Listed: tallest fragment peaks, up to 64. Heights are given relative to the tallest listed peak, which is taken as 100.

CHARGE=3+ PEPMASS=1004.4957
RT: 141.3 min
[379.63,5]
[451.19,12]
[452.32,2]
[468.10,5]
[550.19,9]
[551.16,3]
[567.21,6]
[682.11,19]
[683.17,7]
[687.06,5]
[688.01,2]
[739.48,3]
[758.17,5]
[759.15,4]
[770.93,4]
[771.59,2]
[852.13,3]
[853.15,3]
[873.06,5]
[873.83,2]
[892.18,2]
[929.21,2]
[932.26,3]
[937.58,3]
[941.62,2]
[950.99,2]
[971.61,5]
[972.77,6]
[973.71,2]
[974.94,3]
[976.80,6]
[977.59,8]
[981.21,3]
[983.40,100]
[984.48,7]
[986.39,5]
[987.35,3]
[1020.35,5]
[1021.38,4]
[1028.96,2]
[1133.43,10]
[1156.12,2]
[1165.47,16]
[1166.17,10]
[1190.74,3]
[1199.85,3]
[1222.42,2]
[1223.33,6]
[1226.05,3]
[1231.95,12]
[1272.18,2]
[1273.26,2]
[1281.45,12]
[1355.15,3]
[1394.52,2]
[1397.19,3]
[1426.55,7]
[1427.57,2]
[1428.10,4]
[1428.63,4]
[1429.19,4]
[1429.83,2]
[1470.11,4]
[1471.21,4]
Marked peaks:
m/z 451.19: y1 +K(tmtpro)
m/z 550.19: y2 +V
m/z 758.17: y4 +AH
m/z 1020.35: y6 +FD
m/z 1133.43: y7 +L
m/z 1394.52: y10 +SSS
m/z 1165.47: y19++
m/z 468.10: b1 +(tmtpro)-Y
m/z 682.11: b3 +VN(deam)
m/z 852.13: b5 +GL
m/z 981.21: b6 +E
m/z 1231.95: b20++
m/z 1281.45: b21++ +V
m/z 452.32: y1 M+1
m/z 551.16: y2 M+1
m/z 683.17: b3 M+1
m/z 1021.38: y6 M+1
Possible identities:
  (tmtpro)-YVN(deam)GLESSAEDM(ox)SSSLFDAHVK(tmtpro), 95%
Chemical formula: C118[13C]14H205N27[15N]4O46S
Monoisotopic mass: 3010.4727 Da
Precursor mass error: -2.5 ppm
Backbone bonds with an ion: 10 of 21
Order not shown by the fragments: V2-N3, G4-L5, S7-M12, F17-D18, A19-H20

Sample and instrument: The origin of the sample is Bacillus phage SPO1. Sample details: material: phage-infected cell lysate; extract: soluble protein after heat treatment (PISA); multiplexed conditions: buffer control, 3′3′-cGAMP 200 µM, 3′3′-cGG 200 µM; heat gradient 48–58 °C. Proteolysis: trypsin. Spectra from Orbitrap Eclipse, fragmentation method CID. Fragments were measured at unit resolution, so match them within 0.5 m/z.